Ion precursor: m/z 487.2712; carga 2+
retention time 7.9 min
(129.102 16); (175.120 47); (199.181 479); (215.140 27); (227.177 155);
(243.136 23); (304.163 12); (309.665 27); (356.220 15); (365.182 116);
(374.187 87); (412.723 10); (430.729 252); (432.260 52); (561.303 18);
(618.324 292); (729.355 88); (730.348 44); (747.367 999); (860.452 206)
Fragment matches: y1 +R (175.12) | y2 +E (304.16) | y3 +K (432.26) | y4 +E (561.30) | y5 +G (618.32) | y5²⁺ (309.67) | y6 +E (747.37) | y6²⁺ (374.19) | y7 +I (860.45) | y7²⁺ (430.73) | b2 +II (227.18) | b3 +E (356.22) | y6-H2O (729.36) | y6-NH3 (730.35) | y6-H2O²⁺ (365.18) | a2 (199.18) | internal IE-CO (215.14) | internal IE (243.14)
Leading candidate: IIEGEKER (99%)
Molecular formula: C41H72N12O15; Precursor error: +3.9 ppm; Share of listed intensity explained: 99%; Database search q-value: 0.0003; Protein match: Large ribosomal subunit protein bL19 (rplS, A0A4P6HJE3); Order not shown by the fragments: none

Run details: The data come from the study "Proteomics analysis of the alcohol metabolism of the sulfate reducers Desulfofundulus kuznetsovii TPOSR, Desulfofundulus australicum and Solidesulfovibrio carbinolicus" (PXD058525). Recorded for this sample: material: cells; genotype: wild type; treatment: electron donor: methanol; dose: 20 mM; medium: sulfate basal medium with cobalt and vitamin B12; time: mid-exponential phase. Enzymatic digestion was performed using trypsin. The mass spectrometer used was Orbitrap Exploris 480, with HCD as the fragmentation method.